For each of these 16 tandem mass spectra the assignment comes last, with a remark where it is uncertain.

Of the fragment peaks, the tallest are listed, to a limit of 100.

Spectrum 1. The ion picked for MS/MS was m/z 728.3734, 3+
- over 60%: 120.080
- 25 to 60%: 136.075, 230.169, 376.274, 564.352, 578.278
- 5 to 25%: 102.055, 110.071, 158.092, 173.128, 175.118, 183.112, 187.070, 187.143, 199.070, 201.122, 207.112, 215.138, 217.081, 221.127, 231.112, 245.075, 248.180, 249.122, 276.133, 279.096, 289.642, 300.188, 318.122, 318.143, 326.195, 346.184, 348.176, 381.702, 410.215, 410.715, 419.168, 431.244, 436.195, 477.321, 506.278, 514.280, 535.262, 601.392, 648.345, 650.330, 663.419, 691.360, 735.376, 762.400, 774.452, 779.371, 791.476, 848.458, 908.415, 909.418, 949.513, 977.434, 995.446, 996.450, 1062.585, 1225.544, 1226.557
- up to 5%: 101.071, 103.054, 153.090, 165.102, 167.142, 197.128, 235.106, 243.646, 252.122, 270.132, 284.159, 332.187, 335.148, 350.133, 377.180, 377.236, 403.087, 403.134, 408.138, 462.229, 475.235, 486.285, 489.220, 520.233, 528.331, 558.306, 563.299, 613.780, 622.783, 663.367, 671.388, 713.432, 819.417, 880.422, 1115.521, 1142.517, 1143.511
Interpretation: none found
Precursor neutral mass: 2182.098 Da

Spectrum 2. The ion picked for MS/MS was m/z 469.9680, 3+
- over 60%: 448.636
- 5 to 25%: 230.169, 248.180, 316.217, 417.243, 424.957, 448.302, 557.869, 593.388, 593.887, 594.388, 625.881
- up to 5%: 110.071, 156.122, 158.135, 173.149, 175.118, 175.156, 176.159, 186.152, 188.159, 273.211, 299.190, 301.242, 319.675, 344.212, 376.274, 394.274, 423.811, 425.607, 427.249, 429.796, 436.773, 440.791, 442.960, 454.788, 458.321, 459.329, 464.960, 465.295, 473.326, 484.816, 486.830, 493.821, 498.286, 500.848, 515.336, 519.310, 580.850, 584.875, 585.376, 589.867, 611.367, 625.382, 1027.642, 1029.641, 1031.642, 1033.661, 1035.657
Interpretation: unassigned
Precursor neutral mass: 1406.882 Da

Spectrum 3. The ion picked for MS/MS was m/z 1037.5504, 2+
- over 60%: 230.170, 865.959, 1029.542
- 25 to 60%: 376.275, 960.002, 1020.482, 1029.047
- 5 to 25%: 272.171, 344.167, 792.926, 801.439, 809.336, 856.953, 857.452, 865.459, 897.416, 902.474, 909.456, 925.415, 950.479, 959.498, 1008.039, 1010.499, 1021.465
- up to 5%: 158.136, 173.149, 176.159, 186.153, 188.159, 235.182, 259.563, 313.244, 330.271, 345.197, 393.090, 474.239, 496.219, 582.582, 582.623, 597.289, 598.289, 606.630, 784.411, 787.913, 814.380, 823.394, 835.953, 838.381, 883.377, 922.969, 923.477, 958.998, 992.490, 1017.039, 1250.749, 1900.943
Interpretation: unknown
Precursor neutral mass: 2073.086 Da

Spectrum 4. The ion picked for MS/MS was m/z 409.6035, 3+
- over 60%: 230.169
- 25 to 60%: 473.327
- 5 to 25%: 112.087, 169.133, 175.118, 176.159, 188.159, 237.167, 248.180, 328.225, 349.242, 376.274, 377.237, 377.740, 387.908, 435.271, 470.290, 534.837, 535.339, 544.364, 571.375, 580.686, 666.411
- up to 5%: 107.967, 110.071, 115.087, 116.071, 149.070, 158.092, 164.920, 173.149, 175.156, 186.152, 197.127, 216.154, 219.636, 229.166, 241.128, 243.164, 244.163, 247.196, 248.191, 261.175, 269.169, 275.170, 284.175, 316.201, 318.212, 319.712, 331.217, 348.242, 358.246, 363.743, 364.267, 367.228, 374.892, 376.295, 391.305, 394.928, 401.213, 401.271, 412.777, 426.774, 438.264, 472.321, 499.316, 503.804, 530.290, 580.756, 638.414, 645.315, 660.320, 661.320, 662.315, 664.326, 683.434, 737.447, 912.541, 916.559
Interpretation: [TMT6plex]-TRPVAPK[TMT6plex]
Estimated confidence: moderate, 65%
Other candidates: none close
Precursor neutral mass: 1225.789 Da
Assignments: [(230.169, "tag ion"), (473.327, "y_2"), (237.167, "y_2++"), (376.274, "y_1"), (377.740, "b_5++"), (470.290, "b_2-NH3"), (666.411, "b_4-NH3"), (544.364, "y_3"), (112.087, "Imm-R-NH3"), (284.175, "b_3-NH3++"), (244.163, "b_2++"), (737.447, "b_5-NH3"), (331.217, "b_1"), (683.434, "b_4")]

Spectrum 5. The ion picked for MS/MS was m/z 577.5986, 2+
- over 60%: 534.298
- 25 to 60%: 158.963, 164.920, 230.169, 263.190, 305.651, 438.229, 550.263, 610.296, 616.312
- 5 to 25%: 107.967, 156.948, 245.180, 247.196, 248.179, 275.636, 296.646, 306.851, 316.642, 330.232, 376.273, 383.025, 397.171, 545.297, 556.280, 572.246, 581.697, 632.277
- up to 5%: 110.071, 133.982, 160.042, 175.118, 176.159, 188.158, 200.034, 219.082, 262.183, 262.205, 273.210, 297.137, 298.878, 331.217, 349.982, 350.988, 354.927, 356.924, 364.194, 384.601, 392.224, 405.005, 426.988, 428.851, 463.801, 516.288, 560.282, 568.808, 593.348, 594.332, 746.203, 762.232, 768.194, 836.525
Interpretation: no reliable match
Precursor neutral mass: 1153.183 Da

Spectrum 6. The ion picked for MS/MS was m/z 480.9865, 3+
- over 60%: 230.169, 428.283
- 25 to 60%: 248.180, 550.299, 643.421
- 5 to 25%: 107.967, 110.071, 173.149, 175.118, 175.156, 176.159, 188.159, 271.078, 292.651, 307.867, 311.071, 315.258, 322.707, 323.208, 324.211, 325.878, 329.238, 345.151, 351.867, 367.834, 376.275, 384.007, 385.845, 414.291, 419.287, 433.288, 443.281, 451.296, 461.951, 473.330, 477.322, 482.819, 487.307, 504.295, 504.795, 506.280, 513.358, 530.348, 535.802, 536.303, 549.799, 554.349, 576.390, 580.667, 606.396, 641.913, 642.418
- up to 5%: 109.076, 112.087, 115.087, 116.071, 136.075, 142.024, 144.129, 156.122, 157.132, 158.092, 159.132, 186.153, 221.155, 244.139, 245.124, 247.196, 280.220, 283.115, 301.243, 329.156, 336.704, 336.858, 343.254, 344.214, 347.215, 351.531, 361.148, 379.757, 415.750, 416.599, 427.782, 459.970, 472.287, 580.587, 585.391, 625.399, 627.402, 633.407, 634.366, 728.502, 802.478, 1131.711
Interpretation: none found
Precursor neutral mass: 1439.938 Da

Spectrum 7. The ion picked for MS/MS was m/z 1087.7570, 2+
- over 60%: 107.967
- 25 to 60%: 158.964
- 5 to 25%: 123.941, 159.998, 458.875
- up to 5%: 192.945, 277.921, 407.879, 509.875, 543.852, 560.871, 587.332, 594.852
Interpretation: unassigned
Precursor neutral mass: 2173.499 Da

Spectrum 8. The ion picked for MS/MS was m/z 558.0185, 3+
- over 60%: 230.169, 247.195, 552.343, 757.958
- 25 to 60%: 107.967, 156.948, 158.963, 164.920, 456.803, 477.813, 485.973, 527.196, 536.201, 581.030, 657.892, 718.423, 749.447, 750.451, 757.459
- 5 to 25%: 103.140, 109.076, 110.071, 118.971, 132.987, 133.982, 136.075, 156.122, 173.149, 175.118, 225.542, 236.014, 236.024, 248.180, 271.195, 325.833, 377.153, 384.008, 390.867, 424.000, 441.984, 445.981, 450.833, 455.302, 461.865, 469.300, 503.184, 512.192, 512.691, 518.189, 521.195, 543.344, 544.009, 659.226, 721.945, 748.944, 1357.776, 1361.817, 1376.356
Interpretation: no confident match
Precursor neutral mass: 1671.034 Da

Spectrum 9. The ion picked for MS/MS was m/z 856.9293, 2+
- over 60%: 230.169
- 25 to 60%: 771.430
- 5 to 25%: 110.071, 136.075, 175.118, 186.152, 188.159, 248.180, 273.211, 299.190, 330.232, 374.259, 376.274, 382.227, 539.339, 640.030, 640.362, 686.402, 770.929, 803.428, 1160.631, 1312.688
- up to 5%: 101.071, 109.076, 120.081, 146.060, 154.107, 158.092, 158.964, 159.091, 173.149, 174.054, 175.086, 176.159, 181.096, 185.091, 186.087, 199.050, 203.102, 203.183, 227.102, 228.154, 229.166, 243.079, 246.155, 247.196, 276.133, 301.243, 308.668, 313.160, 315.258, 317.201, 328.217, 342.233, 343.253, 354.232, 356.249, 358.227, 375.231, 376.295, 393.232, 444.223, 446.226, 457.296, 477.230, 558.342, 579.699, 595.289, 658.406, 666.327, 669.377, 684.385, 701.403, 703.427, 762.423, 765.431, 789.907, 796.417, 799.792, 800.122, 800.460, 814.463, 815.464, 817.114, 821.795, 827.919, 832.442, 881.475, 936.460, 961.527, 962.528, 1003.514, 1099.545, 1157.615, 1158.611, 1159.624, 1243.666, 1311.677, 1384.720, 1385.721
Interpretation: not identified
Precursor neutral mass: 1711.844 Da

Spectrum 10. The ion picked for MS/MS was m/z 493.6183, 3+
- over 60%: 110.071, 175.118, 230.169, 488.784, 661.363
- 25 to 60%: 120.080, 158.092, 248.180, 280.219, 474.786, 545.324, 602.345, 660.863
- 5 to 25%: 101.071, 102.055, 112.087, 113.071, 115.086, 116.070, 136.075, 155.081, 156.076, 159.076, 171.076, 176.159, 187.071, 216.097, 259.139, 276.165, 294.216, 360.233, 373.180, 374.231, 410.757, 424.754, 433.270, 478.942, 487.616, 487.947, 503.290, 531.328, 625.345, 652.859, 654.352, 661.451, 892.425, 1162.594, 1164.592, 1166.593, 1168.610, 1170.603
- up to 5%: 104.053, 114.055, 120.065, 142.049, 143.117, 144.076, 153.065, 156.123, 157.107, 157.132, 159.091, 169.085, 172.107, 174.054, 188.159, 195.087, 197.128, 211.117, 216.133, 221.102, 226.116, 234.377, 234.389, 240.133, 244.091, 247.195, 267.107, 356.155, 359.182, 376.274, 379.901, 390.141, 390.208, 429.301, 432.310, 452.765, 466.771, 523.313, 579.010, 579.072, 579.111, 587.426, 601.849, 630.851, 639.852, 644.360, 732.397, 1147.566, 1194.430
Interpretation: [TMT6plex]-K[TMT6plex]C[Carbamidomethyl]TQLNTR
Estimated confidence: strong, 95%
Other candidates: none close
Mods: a TMT 6/10/11-plex tag on the N-terminus, a TMT 6/10/11-plex tag on K1 and carbamidomethylation on C2 | Molecular formula: C56[13C]8H113N17[15N]2O18S | Monoisotopic mass: 1477.8441 Da | Organism: Mus musculus | Precursor neutral mass: 1477.833 Da
Assignments: [(230.169, "tag ion"), (175.118, "y_1"), (488.784, "b_4++"), (158.092, "y_1-NH3"), (545.324, "b_5++"), (602.345, "b_6++"), (424.754, "b_3++"), (112.087, "Imm-R-NH3"), (892.425, "y_7"), (487.947, "precursor-NH3+++"), (294.216, "b_1++"), (503.290, "y_4"), (259.139, "y_2-NH3"), (374.231, "b_2++"), (373.180, "y_3-NH3"), (276.165, "y_2"), (487.616, "precursor-H2O+++"), (101.071, "Imm-Q"), (587.426, "b_1"), (732.397, "y_6"), (390.208, "y_3"), (157.107, "y_1-H2O"), (644.360, "b_7-NH3++"), (390.141, "internal-C[Carbamidomethyl]TQ")]

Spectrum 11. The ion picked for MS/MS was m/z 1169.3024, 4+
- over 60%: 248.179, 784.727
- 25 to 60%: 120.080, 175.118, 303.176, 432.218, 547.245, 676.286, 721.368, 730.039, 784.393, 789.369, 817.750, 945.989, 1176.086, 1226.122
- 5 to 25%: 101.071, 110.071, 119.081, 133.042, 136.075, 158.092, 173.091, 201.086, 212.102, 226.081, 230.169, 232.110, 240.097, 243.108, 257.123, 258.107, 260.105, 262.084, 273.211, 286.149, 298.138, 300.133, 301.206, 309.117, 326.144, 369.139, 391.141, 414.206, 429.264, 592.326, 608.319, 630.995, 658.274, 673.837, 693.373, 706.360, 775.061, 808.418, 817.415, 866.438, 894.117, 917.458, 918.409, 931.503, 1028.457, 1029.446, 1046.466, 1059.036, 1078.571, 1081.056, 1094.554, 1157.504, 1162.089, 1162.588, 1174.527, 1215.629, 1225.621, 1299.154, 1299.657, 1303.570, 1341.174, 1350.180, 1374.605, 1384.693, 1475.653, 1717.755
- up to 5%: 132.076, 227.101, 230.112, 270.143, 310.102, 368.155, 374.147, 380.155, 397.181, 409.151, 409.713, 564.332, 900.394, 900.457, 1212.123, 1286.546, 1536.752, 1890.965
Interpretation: no reliable match
Precursor neutral mass: 4673.180 Da

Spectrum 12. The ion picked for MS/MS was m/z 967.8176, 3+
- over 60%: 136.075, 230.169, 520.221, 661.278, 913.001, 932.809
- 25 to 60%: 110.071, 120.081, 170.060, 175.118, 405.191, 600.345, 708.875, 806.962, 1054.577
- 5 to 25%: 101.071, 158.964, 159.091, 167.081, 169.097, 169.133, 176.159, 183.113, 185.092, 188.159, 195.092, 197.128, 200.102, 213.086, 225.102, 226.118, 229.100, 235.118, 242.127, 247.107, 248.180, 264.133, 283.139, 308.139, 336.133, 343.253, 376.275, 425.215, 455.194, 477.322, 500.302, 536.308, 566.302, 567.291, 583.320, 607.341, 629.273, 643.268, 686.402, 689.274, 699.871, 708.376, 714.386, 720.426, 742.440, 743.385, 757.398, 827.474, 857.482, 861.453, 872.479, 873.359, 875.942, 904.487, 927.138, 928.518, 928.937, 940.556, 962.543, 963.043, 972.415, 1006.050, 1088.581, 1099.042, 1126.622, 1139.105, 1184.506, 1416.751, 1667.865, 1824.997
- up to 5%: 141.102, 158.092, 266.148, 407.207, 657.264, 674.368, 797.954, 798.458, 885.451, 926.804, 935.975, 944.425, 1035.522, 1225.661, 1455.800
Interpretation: none found
Precursor neutral mass: 2900.431 Da

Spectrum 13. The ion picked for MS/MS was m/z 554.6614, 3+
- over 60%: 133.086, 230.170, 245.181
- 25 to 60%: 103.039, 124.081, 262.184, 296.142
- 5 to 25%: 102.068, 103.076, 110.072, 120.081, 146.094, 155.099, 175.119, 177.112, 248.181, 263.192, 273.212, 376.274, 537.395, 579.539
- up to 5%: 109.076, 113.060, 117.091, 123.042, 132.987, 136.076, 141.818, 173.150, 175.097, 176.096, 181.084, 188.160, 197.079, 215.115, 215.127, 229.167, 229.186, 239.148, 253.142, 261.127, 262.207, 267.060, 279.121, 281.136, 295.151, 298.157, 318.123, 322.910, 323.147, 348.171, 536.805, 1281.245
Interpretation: no reliable match
Precursor neutral mass: 1660.962 Da

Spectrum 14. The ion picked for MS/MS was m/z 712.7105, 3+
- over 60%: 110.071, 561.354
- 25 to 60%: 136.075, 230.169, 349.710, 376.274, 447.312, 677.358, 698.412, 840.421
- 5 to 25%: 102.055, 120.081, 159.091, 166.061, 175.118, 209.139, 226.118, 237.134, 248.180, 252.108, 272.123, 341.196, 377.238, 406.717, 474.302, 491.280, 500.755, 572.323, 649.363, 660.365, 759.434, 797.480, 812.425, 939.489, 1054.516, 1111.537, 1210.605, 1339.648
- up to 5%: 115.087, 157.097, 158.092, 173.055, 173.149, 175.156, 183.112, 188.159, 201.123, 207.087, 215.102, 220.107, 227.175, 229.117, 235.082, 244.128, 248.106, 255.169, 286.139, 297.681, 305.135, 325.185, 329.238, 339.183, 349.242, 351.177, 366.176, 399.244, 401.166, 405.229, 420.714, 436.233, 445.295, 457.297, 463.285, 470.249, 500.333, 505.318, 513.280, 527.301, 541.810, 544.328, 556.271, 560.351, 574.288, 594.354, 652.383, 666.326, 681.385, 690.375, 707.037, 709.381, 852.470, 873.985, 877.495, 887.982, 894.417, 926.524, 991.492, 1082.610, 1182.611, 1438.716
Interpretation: not identified
Precursor neutral mass: 2135.110 Da

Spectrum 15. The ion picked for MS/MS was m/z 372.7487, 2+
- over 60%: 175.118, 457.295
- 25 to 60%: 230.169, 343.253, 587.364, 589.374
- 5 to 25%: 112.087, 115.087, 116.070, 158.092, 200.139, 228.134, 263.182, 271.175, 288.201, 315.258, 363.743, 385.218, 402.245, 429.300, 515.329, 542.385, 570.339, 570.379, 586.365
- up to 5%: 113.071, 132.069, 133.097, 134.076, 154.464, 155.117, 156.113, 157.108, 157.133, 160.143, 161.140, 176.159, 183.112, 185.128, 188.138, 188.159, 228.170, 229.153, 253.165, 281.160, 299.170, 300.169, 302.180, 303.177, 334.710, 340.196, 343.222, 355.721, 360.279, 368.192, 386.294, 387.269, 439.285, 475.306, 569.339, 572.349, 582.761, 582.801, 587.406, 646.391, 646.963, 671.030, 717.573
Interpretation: no reliable match
Precursor neutral mass: 743.483 Da

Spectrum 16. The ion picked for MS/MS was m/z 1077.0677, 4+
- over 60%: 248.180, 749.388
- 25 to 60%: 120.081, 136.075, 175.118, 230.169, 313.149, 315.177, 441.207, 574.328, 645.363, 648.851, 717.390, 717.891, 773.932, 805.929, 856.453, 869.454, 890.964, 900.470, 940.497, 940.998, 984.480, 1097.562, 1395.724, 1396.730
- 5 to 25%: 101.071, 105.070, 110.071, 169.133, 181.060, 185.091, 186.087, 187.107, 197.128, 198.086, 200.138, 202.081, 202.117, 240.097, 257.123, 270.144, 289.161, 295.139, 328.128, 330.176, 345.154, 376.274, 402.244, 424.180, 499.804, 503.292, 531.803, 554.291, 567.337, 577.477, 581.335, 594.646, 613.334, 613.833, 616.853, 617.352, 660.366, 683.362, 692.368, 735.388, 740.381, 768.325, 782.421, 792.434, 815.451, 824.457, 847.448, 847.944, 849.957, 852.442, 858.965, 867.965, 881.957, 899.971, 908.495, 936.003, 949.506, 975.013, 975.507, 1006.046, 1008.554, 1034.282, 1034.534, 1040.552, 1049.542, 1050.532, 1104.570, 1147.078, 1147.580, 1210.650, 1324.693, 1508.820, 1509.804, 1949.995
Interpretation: no reliable match
Precursor neutral mass: 4304.242 Da

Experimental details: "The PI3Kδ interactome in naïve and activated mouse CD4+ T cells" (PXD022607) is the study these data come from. The specimen is from Mus musculus. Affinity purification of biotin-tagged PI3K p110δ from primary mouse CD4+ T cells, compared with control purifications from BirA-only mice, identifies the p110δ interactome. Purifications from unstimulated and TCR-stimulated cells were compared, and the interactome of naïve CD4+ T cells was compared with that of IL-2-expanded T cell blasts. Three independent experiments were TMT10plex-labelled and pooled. Sample conditions: material: CD4+ T cell blasts; extract: streptavidin affinity purification; mixed: p110δ-AviTag vs control pull-down, unstimulated vs TCR-stimulated. Protein digestion was performed with trypsin. Fragmentation was carried out by HCD, with Q Exactive Plus as the instrument.